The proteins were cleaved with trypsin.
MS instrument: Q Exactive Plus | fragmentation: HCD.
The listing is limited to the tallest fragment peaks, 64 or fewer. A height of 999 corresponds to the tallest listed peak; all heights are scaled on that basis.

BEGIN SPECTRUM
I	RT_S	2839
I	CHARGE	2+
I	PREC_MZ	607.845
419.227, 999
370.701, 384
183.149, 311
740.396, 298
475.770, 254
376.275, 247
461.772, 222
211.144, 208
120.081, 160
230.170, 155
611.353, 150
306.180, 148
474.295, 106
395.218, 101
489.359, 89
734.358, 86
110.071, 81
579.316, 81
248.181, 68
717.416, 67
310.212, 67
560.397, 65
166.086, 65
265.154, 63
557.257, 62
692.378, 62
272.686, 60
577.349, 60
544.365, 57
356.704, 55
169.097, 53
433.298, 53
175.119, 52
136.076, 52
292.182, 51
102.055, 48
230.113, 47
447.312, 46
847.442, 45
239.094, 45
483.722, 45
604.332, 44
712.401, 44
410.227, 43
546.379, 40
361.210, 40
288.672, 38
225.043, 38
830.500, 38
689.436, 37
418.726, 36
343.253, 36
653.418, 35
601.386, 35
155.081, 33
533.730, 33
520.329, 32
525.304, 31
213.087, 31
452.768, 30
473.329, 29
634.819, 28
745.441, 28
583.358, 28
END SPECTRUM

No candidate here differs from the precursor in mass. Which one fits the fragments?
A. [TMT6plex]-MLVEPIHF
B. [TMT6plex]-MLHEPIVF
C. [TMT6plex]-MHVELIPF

B

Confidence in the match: almost certain, 99%
Fragment assignments:
| m/z | ion |
|---|---|
| 166.09 | y1 |
| 265.15 | y2 |
| 604.33 | y5 |
| 361.21 | b1 |
| 474.30 | b2 |
| 611.35 | b3 |
| 740.40 | b4 |
| 370.70 | b4^2+ |
| 419.23 | b5^2+ |
| 475.77 | b6^2+ |
| 525.30 | b7^2+ |
| 410.23 | b5-18^2+ |
| 583.36 | a3 |
| 712.40 | a4 |
| 183.15 | int(PI-28) |
| 211.14 | int(PI) |
| 310.21 | int(PIV) |
| 102.06 | E immonium |
| 110.07 | H immonium |
| 120.08 | F immonium |
| 230.17 | tag ion |